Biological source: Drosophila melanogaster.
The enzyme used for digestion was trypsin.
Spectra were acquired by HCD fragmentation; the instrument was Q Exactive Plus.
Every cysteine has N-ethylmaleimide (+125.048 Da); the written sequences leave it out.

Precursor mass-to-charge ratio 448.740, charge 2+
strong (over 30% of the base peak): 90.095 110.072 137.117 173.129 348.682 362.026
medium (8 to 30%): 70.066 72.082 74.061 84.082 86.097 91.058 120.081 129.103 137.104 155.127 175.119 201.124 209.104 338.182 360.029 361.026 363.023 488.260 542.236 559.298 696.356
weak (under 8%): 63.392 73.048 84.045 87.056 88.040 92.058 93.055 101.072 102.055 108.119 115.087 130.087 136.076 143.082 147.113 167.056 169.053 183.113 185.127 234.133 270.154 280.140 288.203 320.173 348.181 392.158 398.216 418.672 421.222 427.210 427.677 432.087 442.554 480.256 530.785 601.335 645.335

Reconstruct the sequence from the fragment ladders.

The neutral mass of the precursor (m/z 448.740, 2+) is 895.465 Da.

Here is the y series, read from the C-terminus and starting from water plus a proton (19.018):
y1 155.127: +136.109 = K(+8.01)
y2 270.154: +115.027 = D
y4 488.260: +218.106 = perhaps A + F (order unknown)
y5 559.298: +71.038 = A
y6 696.356: +137.058 = H
Delta mass, final y ion to intact peptide (MH+): 200.12 = perhaps L/I + S, or T + V (order unknown)

Reading from the N-terminal end, the b series starts at a proton (1.007):
b2 201.124: +200.117 = perhaps L/I + S, or T + V (order unknown)
b3 338.182: +137.058 = H
b5 480.256: +142.074 = tentatively A + A
Whole peptide (MH+, less water) minus the last b ion: 398.21 = a stretch that the mass alone does not identify

The complement of y 488.260 lies 71.04 from b 480.256: A
The complement of y 270.154 lies 147.07 from b 480.256: F

These singly charged ions give only part of the sequence: [gap 200.117]HAAFDK(+8.01).

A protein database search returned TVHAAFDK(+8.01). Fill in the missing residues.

Gap 200.117 -> TV (200.116)
Peptide mass: 895.464 Da (calculated).

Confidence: confident, 99%
Fragment ions: immonium V 72.082, a1 74.061, immonium D 88.040, immonium H 110.072, int. AA-CO 115.087, immonium F 120.081, y1-H2O 137.117, int. AA 143.082, y1 155.127, a2 173.129, b2-H2O 183.113, b2 201.124, int. HA 209.104, y2 270.154, int. HAA 280.140, b3-H2O 320.173, b3 338.182, y6(2+) 348.682, y7(2+) 398.216, int. HAAF 427.210, b5 480.256, y4 488.260, y5 559.298, y6 696.356